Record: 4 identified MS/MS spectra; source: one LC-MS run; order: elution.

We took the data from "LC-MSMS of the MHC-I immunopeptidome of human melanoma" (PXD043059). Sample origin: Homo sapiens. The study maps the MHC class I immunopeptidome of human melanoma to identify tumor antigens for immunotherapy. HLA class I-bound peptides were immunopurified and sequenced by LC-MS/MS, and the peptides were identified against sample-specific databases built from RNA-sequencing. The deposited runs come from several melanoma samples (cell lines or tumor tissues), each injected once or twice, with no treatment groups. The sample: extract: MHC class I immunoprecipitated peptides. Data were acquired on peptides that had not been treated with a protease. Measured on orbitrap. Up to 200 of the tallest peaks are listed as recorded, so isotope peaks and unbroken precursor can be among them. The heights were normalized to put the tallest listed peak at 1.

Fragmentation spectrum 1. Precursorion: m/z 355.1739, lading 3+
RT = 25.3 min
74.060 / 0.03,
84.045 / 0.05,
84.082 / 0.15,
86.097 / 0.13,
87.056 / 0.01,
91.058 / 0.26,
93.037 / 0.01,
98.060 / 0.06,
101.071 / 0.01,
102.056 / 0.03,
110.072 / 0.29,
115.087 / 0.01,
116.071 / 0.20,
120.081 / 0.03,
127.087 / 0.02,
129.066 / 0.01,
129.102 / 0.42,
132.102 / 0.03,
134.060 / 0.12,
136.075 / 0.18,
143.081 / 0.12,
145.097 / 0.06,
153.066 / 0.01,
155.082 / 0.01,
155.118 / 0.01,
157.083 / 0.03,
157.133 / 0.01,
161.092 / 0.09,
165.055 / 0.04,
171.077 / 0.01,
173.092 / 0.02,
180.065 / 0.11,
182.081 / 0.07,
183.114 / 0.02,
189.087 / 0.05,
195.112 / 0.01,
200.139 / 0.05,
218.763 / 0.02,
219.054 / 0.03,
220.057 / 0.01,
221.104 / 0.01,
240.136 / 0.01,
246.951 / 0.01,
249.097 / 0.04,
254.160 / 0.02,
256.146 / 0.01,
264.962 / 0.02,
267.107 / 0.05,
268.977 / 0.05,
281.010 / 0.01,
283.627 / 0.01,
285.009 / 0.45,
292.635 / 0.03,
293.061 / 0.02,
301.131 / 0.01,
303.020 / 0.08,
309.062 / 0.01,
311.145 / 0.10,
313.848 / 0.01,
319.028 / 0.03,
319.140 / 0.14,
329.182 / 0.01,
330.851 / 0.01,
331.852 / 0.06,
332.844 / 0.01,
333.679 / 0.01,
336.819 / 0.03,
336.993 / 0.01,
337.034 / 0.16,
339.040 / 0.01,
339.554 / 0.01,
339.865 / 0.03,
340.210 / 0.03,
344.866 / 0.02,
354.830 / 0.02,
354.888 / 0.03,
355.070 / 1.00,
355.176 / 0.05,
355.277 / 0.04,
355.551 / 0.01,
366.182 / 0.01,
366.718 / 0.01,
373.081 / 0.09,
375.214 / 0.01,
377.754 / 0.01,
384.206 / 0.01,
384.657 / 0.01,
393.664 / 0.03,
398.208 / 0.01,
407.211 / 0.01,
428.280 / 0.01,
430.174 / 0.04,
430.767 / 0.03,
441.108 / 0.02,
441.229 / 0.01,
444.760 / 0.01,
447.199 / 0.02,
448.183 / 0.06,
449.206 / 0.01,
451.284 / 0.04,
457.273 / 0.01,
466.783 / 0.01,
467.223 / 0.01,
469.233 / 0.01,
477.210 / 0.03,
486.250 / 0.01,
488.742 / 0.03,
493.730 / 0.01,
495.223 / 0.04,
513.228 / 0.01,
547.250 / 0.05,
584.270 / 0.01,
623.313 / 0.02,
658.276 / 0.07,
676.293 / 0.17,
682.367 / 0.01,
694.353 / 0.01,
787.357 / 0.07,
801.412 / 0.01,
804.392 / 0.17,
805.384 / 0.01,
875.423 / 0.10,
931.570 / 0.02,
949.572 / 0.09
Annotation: 182.081 (y1); 319.140 (y2); 448.183 (y3); 547.250 (y4); 676.293 (y5); 804.392 (y6); 875.423 (y7); 488.742 (y8++); 189.087 (b2); 301.131 (y2-H2O); 430.174 (y3-H2O); 658.276 (y5-H2O); 787.357 (y6-NH3); 171.077 (b2-H2O); 161.092 (a2); 355.176 (parent+++); 329.182 (internal AKE); 495.223 (internal EVEH); 74.060 (imm. T); 84.045 (imm. E-H2O); 84.082 (imm. K-NH3); 102.056 (imm. E); 110.072 (imm. H); 136.075 (imm. Y)
Sequence: STAKEVEHY - firm, 99%
Molecular formula: C46H70N12O17 | Precursor error: +1.6 ppm | Cleavages seen: 8 of 8 | From protein: Schlafen family member 11 (SLFN11, Q7Z7L1) | Organism: Homo sapiens

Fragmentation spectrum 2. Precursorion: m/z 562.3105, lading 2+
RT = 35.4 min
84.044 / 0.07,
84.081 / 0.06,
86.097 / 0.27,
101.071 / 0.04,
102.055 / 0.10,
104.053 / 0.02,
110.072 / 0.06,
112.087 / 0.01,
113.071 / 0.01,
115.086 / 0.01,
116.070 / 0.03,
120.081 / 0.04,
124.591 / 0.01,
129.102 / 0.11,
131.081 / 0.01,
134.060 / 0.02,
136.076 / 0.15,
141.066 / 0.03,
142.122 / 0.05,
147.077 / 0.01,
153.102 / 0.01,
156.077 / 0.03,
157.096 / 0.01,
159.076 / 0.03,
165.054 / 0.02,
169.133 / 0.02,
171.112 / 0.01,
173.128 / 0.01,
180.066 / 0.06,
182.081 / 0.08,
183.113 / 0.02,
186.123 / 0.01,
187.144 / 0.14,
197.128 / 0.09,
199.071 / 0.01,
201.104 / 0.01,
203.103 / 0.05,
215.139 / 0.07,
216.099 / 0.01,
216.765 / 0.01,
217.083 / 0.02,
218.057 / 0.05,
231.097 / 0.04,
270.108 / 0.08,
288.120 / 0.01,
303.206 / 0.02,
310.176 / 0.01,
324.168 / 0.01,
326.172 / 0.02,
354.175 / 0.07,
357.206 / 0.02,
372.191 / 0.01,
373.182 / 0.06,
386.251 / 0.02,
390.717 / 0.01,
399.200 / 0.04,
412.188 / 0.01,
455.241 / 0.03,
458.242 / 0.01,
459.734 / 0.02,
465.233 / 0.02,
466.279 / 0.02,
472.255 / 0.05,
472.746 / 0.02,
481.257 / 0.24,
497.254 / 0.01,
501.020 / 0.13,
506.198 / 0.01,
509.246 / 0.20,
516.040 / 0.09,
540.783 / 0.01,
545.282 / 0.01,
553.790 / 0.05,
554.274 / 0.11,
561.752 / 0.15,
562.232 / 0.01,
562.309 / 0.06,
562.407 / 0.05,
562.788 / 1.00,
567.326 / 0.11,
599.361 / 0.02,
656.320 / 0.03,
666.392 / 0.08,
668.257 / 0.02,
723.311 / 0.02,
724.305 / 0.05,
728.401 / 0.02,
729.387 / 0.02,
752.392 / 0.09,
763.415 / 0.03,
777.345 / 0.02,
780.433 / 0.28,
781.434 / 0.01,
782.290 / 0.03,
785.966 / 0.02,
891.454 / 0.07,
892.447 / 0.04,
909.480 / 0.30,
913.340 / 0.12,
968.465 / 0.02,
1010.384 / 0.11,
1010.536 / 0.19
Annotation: 182.081 (y1); 310.176 (y2); 466.279 (y3); 567.326 (y4); 666.392 (y5); 780.433 (y6); 390.717 (y6++); 909.480 (y7); 455.241 (y7++); 1010.536 (y8); 215.139 (b2); 763.415 (y6-NH3); 891.454 (y7-H2O); 497.254 (y8-NH3++); 197.128 (b2-H2O); 326.172 (b3-H2O); 187.144 (a2); 553.790 (parent-NH3++); 562.309 (parent++); 203.103 (internal TE-CO); 231.097 (internal TE); 386.251 (internal TRK); 84.044 (imm. E-H2O); 84.081 (imm. K-NH3); 86.097 (imm. L/I); 102.055 (imm. E); 112.087 (imm. R-NH3); 136.076 (imm. Y); 781.434 (y6 isotope)
Sequence: LTENVTRKY - firm, 99%
Molecular formula: C49H82N14O16 | Precursor error: +2.8 ppm | Cleavages seen: 8 of 8 | From protein: Mitogen-activated protein kinase kinase kinase 2 (MAP3K2, Q9Y2U5) | Organism: Homo sapiens

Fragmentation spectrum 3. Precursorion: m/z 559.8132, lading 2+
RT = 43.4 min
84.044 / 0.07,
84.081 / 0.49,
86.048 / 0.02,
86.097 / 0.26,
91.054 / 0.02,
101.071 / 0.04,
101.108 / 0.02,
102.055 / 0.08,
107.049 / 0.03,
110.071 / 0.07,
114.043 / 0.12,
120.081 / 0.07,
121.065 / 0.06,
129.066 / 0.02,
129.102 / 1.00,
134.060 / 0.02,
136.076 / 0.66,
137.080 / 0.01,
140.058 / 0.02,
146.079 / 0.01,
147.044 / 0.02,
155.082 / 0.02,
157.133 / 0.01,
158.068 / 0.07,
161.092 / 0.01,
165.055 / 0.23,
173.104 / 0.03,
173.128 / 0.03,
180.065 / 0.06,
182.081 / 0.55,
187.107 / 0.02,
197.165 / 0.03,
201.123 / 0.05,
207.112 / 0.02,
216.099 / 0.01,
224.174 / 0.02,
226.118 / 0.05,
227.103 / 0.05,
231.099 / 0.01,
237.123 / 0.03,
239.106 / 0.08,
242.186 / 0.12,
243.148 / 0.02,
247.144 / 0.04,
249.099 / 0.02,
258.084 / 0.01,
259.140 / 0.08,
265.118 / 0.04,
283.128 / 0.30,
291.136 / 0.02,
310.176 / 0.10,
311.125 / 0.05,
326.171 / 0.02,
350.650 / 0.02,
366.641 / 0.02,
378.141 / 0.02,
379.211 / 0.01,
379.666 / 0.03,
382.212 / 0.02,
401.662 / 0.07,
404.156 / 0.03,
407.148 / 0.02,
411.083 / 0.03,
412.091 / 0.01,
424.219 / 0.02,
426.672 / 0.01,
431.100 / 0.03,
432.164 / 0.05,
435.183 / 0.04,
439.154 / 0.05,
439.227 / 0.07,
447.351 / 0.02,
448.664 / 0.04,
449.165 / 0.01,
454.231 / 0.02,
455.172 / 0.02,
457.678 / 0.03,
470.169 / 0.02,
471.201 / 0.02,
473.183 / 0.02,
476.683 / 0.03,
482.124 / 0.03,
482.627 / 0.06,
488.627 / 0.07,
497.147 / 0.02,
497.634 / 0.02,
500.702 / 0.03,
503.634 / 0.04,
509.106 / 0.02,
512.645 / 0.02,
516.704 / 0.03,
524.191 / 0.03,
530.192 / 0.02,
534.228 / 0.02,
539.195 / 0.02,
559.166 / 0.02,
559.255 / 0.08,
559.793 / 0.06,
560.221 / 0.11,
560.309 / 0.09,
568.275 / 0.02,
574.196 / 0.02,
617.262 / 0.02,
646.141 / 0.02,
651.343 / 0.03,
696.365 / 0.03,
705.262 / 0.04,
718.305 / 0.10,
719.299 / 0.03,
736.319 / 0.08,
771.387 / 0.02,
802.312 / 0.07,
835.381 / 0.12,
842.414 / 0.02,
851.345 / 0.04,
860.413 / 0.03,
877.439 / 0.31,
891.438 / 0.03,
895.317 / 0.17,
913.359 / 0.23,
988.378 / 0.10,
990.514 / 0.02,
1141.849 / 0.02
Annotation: 182.081 (y1); 310.176 (y2); 424.219 (y3); 651.343 (y5); 877.439 (y7); 439.227 (y7++); 990.514 (y8); 242.186 (b2); 860.413 (y7-NH3); 224.174 (b2-H2O); 101.108 (a1); 326.171 (internal PEV); 454.231 (internal PEVQ); 568.275 (internal PEVQN); 696.365 (internal PEVQNK); 84.044 (imm. E-H2O); 84.081 (imm. K-NH3); 86.097 (imm. L/I); 101.071 (imm. Q); 102.055 (imm. E); 136.076 (imm. Y); 137.080 (imm. Y isotope)
Sequence: KLPEVQNKY - firm, 99%
Molecular formula: C51H83N13O15 | Precursor error: -1.2 ppm | Cleavages seen: 6 of 8 | From protein: WD repeat and FYVE domain-containing protein 3 (WDFY3, Q8IZQ1) | Organism: Homo sapiens

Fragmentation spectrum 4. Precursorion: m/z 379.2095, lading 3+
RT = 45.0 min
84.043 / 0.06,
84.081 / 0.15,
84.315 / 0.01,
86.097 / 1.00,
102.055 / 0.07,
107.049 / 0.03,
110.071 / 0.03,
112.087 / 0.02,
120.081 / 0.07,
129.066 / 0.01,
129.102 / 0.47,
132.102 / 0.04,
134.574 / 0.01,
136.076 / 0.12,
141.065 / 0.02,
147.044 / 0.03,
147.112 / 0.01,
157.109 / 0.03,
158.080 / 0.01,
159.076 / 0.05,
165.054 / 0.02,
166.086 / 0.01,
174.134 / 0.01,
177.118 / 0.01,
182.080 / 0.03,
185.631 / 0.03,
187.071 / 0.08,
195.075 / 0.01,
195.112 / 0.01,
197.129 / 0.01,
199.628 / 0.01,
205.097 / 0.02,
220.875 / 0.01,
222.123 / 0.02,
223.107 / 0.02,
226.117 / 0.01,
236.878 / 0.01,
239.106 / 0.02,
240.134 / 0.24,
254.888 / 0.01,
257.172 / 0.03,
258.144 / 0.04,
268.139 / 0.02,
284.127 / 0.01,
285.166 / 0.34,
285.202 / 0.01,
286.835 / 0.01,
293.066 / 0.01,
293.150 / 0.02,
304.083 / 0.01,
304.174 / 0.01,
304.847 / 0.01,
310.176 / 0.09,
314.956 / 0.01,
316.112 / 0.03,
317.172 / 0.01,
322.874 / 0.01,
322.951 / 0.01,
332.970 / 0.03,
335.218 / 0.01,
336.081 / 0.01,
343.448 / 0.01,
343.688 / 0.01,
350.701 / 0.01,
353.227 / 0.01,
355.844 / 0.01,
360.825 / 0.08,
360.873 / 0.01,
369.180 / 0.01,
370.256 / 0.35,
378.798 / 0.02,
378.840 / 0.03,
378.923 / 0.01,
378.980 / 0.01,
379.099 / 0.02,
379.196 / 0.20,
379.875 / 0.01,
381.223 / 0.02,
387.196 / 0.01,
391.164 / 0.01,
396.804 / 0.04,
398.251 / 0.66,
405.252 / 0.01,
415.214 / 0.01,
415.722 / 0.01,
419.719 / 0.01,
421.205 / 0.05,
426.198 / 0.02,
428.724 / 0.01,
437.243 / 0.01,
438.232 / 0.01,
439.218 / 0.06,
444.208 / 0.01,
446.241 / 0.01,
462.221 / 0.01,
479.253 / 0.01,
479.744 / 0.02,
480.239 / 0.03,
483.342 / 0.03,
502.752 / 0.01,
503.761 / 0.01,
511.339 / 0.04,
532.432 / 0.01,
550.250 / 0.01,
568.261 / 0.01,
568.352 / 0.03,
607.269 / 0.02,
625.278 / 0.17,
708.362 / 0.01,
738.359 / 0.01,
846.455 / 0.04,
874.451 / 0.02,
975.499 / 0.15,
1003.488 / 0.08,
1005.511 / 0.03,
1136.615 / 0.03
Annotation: 182.080 (y1); 310.176 (y2); 439.218 (y3); 568.261 (y4); 625.278 (y5); 738.359 (y6); 285.166 (b2); 398.251 (b3); 199.628 (b3++); 511.339 (b4); 568.352 (b5); 293.150 (y2-NH3); 421.205 (y3-H2O); 550.250 (y4-H2O); 607.269 (y5-H2O); 268.139 (b2-NH3); 134.574 (b2-NH3++); 381.223 (b3-NH3); 257.172 (a2); 370.256 (a3); 483.342 (a4); 159.076 (internal GE-CO); 187.071 (internal GE); 240.134 (internal EK-H2O); 258.144 (internal EK); 316.112 (internal GEE); 444.208 (internal GEEK); 84.043 (imm. E-H2O); 84.081 (imm. K-NH3); 86.097 (imm. L/I); 102.055 (imm. E); 112.087 (imm. R-NH3); 136.076 (imm. Y)
Sequence: RQLLGEEKY - firm, 99%
Molecular formula: C50H82N14O16 | Precursor error: +2.9 ppm | Cleavages seen: 7 of 8 | From protein: Fas-activated serine/threonine kinase (FASTK, Q14296) | Organism: Homo sapiens